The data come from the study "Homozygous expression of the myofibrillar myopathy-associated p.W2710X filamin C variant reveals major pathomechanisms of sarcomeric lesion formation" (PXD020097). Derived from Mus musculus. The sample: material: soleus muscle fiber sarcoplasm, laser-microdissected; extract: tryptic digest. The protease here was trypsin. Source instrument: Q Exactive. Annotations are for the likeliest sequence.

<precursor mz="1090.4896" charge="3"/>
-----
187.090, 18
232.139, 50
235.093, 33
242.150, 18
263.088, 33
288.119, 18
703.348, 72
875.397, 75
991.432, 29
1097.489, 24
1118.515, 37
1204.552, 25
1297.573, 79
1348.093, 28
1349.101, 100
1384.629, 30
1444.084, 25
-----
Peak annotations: y2 +GR at 232.139, y6 at 703.348, y8 +GD at 875.397, y10 +KD at 1118.515, y19 2+ at 1097.489, y21 2+ +TI at 1204.552, y23 2+ +GE at 1297.573, b2 +MM at 263.088, b24 2+ at 1348.093, a2 at 235.093, int. LQ at 242.150, int. TGE at 288.119
Best match: MMLQATGETITEDDIEELMKDGDKNNDGR [highly likely]
Mods: none | Mass error: -2.0 ppm | Bond coverage: 9 of 28 | Organism: Mus musculus